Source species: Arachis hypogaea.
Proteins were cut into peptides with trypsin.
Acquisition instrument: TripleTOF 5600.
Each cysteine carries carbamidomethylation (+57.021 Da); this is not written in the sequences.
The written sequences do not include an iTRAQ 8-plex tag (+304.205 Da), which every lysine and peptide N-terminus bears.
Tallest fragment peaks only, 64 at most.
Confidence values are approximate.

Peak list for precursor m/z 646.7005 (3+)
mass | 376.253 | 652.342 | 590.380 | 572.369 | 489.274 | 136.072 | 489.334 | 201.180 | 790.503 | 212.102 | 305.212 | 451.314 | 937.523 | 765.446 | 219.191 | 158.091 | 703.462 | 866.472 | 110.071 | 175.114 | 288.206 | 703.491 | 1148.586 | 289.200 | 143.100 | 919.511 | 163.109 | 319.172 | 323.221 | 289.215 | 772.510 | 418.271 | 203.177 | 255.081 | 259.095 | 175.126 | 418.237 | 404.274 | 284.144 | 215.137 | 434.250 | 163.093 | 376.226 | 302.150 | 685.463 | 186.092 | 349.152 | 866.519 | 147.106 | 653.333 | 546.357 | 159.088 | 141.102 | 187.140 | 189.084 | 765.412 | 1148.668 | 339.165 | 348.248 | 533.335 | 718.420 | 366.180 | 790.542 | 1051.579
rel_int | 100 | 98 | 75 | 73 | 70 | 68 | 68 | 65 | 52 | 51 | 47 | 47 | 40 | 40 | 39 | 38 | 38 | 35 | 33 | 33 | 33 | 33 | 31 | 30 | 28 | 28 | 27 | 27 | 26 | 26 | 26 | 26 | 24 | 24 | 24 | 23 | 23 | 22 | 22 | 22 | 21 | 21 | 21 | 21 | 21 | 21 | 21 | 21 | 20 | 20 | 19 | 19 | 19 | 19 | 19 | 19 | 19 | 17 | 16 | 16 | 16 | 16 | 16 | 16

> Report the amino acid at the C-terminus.
Arginine, R.

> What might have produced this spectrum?
AITLSPNATLYAVGSR
Chance of being right: 99%
Other candidates: none found

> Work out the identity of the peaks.
y3 at 319.17, y4 at 418.24, y5 at 489.27, y6 at 652.34, y7 at 765.41, y8 at 866.47, y9 at 937.52, y11 at 1148.59, b1 at 376.25, b2 at 489.33, b3 at 590.38, b4 at 703.46, b5 at 790.50, y1-NH3 at 158.09, y3-NH3 at 302.15, y9-H2O at 919.51, b3-H2O at 572.37, b4-H2O at 685.46, a1 at 348.25, internal PN at 212.10, cleaved tag at 305.21

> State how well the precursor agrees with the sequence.
From the calculated m/z, 646.7036, an error of -4.7 ppm follows.

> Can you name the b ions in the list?
b1, b2, b3, b4 and b5.